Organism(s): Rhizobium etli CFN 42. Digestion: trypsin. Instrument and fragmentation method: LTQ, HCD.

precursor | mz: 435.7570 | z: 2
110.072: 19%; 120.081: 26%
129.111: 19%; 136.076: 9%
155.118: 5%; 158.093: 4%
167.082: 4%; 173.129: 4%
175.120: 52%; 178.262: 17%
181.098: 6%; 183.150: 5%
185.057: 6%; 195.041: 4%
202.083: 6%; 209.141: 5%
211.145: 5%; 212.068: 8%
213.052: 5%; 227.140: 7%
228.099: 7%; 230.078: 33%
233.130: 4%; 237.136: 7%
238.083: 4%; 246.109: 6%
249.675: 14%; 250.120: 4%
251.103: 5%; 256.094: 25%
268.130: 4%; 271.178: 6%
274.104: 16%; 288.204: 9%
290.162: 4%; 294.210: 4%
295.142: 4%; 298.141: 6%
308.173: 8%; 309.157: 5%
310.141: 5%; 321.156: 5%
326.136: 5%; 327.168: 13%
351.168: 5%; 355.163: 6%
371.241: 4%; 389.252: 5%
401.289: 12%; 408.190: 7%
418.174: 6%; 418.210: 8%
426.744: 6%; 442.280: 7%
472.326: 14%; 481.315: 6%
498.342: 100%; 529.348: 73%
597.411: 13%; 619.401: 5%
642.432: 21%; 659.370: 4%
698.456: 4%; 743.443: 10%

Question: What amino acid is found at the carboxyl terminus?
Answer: R = arginine.

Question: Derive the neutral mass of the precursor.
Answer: Taking the proton mass 1.00728 off the m/z and then multiplying by 2 gives 869.499 Da.

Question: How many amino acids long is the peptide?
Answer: The peptide has 8 residues.

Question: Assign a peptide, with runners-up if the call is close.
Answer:
- DGTVPLLR | 0.99

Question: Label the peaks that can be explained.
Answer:
498.342 y4
175.120 y1
256.094 b3-H2O
274.104 b3
249.675 y4++
597.411 y5
401.289 y3
288.204 y2
271.178 y2-NH3
246.109 a3
481.315 y4-NH3
355.163 b4-H2O
158.093 y1-NH3
698.456 y6

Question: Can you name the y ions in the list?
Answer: y1, y2, y3, y4, y5 and y6.

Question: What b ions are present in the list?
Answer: b3.

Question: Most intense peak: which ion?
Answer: Peak at m/z 498.342, assigned y4: the last 4 residues (PLLR), charge 1+.

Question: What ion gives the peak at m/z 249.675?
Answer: It is y4++ at m/z 249.675: the last 4 residues (PLLR), charge 2+.